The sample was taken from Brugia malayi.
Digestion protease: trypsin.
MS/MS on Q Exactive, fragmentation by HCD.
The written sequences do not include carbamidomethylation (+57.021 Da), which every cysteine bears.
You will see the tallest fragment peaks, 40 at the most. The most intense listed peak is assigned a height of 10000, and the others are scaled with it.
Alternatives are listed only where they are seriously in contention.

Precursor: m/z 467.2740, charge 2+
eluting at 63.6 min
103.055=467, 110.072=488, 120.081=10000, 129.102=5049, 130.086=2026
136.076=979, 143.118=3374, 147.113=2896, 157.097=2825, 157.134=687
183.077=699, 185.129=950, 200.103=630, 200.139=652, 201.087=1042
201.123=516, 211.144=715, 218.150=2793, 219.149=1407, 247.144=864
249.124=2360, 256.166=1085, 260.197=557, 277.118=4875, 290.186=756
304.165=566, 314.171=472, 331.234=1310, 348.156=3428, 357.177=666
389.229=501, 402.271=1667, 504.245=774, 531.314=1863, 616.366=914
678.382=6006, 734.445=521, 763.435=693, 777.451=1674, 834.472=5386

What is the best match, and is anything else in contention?
VGVFEALAK (0.99)

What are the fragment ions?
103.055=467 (n/a), 110.072=488 (n/a), 120.081=10000 (imm F), 129.102=5049 (a2), 130.086=2026 (y1-NH3)
136.076=979 (n/a), 143.118=3374 (n/a), 147.113=2896 (y1), 157.097=2825 (b2), 157.134=687 (internal AL-CO)
183.077=699 (internal EA-H2O), 185.129=950 (internal AL), 200.103=630 (n/a), 200.139=652 (y2-H2O), 201.087=1042 (internal EA)
201.123=516 (y2-NH3), 211.144=715 (n/a), 218.150=2793 (y2), 219.149=1407 (internal VF-CO), 247.144=864 (internal VF)
249.124=2360 (internal FE-CO), 256.166=1085 (b3), 260.197=557 (n/a), 277.118=4875 (internal FE), 290.186=756 (n/a)
304.165=566 (internal GVF), 314.171=472 (internal EAL), 331.234=1310 (y3), 348.156=3428 (internal FEA), 357.177=666 (n/a)
389.229=501 (y7(2+)), 402.271=1667 (y4), 504.245=774 (n/a), 531.314=1863 (y5), 616.366=914 (n/a)
678.382=6006 (y6), 734.445=521 (n/a), 763.435=693 (n/a), 777.451=1674 (y7), 834.472=5386 (y8)

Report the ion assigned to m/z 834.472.
The annotation at m/z 834.472 is y8, which stands for the last 8 residues (GVFEALAK), charge 1+.